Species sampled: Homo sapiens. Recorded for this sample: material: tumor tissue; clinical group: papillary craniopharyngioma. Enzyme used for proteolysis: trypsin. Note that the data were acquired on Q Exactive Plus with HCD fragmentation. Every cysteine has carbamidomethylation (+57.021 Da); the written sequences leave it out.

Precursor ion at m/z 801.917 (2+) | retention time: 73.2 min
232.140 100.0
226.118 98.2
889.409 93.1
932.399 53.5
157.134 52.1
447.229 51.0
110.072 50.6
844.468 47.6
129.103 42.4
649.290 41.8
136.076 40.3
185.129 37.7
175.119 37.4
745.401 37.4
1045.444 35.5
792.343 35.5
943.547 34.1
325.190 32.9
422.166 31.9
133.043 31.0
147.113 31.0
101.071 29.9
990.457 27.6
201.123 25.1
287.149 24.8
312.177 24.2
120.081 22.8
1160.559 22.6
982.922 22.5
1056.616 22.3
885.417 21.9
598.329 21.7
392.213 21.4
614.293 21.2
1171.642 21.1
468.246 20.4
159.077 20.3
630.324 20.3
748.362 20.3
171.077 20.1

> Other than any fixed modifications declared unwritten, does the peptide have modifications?
No, none.

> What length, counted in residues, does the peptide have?
A total of 15 residues.

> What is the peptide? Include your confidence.
TGSDADLVVFHNSLK
Est. probability: 90%
Runners-up: -

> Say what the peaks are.
110.072 = immonium H, 120.081 = immonium F, 129.103 = y1-18, 147.113 = y1, 159.077 = b2, 598.329 = y5, 745.401 = y6, 844.468 = y7, 943.547 = y8, 1056.616 = y9, 1171.642 = y10

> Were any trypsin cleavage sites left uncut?
Zero missed sites.

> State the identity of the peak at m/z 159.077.
Ion b2 is the peak at m/z 159.077: the first 2 residues (TG), charge 1+.

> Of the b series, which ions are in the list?
b2.

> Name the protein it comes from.
2'-5'-oligoadenylate synthase 2 (OAS2, P29728), residues 405 to 419.